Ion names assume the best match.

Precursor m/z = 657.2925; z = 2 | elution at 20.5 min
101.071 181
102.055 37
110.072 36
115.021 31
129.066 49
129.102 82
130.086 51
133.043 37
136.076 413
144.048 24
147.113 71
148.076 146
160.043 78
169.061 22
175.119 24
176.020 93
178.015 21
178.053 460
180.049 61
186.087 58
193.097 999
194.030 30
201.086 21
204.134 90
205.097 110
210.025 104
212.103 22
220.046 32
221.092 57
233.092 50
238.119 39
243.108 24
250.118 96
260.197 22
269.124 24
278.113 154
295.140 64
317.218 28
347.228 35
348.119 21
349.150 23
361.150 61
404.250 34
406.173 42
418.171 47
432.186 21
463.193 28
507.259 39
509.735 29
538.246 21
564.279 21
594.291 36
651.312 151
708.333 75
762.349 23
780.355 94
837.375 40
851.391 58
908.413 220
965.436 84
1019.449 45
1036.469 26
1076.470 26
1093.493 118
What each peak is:
Imm-Q: 101.071
Imm-E: 102.055
int GA: 129.066
y1-H2O: 129.102
y1-NH3: 130.086
Imm-C(cam): 133.043
Imm-Y: 136.076
y1: 147.113
int GQ: 186.087
a1: 193.097
int AE: 201.086
b1: 221.092
int GQG: 243.108
a2: 250.118
y2: 260.197
b2: 278.113
y3: 347.228
b3: 406.173
b4: 463.193
y4: 507.259
y10-H2O^2: 509.735
y11-H2O^2: 538.246
y5: 594.291
y6: 651.312
y7-H2O: 762.349
y7: 780.355
y8: 851.391
y9: 908.413
y10-NH3: 1019.449
y10: 1036.469
y11-NH3: 1076.470
y11: 1093.493
Candidate: [Carbamidomethyl]-YGQGAEGSC[Carbamidomethyl]SIK
Confidence in the match: 85%
PTMs: carbamidomethylation on the N-terminus and carbamidomethylation on C9; Calculated monoisotopic mass: 1312.5718 Da; Share of listed intensity explained: 62%; Precursor neutral mass: 1312.570 Da; Order not shown by the fragments: none

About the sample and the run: The sample analysed here came from Macrostomum lignano. Recorded for this sample: strain: DV1; material: adhesive footprints. Digestion enzyme: trypsin. The instrument in this experiment was Q Exactive; ions were fragmented by HCD.